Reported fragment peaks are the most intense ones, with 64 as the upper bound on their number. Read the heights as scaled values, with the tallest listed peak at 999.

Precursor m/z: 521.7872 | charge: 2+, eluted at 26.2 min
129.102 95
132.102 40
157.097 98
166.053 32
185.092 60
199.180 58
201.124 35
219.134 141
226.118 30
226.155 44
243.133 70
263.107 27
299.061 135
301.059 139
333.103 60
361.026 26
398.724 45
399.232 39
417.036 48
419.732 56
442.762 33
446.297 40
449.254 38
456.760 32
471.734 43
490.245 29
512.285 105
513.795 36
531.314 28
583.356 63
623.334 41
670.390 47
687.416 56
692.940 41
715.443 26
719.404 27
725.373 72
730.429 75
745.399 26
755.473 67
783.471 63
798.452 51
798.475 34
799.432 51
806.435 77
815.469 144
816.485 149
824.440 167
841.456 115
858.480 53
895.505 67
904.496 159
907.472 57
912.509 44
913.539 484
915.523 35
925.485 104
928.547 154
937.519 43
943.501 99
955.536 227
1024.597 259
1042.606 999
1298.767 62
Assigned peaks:
219.134	y2
446.297	y4
583.356	y5
730.429	y6
858.480	y7
955.536	y8
185.092	b2
725.373	b6
824.440	b7
925.485	b8
201.124	y2-H2O
841.456	y7-NH3
937.519	y8-H2O
806.435	b7-H2O
907.472	b8-H2O
157.097	a2
Assignment: SPQFHKVTV (0.99)
PTMs: none
Monoisotopic mass: 1041.5607 Da
Mass error: -0.8 ppm
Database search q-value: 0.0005
From protein: Protein YIPF2 (YIPF2, Q9BWQ6)
Protein positions: 156-164

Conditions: Sample organism: Homo sapiens. The sample: strain: C1R.B*07:02; material: B-lymphoblastoid cells; genotype: transfected with HLA-B*07:02; treatment: uninfected; extract: HLA class I peptides immunopurified with W6/32 antibody; fraction: pool 3. Proteolytic digestion was not part of the sample preparation. The peptides were measured on Q Exactive.